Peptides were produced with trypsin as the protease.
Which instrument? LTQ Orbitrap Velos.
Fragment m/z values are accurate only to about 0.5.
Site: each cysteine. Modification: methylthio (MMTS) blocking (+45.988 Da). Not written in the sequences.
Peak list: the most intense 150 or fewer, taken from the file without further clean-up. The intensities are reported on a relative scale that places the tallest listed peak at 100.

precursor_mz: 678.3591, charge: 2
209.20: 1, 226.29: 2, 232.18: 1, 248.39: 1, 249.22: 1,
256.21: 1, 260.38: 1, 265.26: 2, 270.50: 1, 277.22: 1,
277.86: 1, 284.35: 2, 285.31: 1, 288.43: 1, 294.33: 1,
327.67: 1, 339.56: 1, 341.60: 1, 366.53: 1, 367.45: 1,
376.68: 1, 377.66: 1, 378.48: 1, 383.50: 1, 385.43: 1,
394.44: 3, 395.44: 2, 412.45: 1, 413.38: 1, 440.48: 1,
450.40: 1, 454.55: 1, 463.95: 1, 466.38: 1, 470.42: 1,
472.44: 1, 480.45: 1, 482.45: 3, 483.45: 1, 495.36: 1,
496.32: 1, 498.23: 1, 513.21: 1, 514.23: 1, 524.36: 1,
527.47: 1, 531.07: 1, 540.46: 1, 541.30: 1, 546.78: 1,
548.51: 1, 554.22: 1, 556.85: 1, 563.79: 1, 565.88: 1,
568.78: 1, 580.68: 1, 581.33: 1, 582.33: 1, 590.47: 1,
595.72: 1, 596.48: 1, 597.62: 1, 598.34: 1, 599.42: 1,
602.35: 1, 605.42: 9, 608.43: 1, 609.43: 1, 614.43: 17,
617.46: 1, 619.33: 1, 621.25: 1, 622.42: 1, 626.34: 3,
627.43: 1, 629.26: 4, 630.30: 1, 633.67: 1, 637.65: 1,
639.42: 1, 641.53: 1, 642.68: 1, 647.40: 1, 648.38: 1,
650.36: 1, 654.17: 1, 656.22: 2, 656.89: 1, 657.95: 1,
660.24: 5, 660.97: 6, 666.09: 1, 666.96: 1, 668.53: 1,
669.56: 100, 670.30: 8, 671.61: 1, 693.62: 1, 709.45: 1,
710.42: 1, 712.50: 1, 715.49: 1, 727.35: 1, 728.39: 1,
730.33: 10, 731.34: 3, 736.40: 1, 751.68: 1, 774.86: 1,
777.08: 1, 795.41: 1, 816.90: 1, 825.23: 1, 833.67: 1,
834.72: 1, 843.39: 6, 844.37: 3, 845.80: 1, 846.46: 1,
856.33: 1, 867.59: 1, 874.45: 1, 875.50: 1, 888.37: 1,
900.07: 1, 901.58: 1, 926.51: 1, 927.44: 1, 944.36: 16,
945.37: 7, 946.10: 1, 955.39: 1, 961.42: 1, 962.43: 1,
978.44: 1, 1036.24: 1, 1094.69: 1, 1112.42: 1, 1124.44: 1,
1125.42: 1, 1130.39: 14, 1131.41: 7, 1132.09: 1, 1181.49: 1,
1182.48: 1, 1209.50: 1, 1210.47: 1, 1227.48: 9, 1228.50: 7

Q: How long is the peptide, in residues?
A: 11 amino acid residues.

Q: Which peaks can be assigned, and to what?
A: 482.45 y4; 629.26 y5; 730.33 y6; 843.39 y7; 944.36 y8; 1130.39 y9; 1227.48 y10; 614.43 y10++; 626.34 b5; 605.42 y10-H2O++; 669.56 parent-H2O++; 670.30 parent-NH3++; 483.45 y4 13C; 627.43 b5 13C; 630.30 y5 13C; 731.34 y6 13C; 844.37 y7 13C; 945.37 y8 13C; 1131.41 y9 13C; 1228.50 y10 13C

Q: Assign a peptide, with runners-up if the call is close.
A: KPWTLTFSYGR, probability 0.99